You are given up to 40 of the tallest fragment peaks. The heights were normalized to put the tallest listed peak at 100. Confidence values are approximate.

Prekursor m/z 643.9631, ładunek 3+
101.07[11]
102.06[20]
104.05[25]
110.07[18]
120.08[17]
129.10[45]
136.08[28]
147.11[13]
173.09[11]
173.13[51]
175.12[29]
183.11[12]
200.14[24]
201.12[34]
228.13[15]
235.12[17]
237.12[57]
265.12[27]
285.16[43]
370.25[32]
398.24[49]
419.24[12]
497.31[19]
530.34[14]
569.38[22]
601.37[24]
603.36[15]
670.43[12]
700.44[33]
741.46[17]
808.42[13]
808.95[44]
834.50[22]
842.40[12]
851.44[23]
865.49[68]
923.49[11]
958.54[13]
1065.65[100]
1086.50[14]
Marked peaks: 175.12 -> y1 | 530.34 -> y4 | 958.54 -> y8 | 842.40 -> y14 2+ | 102.06 -> E immonium | 104.05 -> M immonium | 120.08 -> F immonium | 136.08 -> Y immonium
Best candidate: MDDYFDNADAIEKNLR (prob. 90%)
PTMs: none
Molecular formula: C82H124N22O30S
Theoretical neutral mass: 1928.8574 Da
Precursor error: +5.2 ppm
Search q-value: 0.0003
Protein's organism: Acididesulfobacillus acetoxydans
Likely interfering peptide: TYAIAPHIPAGVATPAILR, 3+, precursor 644.71. Ions: 265.12 -> b2 | 569.38 -> y5 | 670.43 -> y6 | 741.46 -> y7 | 1065.65 -> y11

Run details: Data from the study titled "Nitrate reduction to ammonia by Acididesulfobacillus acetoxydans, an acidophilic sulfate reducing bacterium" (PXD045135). Sample species: Acididesulfobacillus acetoxydans. Sample conditions: strain: DSM 29876; material: cells; medium: anoxic basal medium with glycerol and yeast extract; time: mid-exponential phase; treatment: nitrate as electron acceptor (20 mM nitrate). Proteolysis was carried out with trypsin. Which instrument and fragmentation? Orbitrap Exploris 480 and HCD.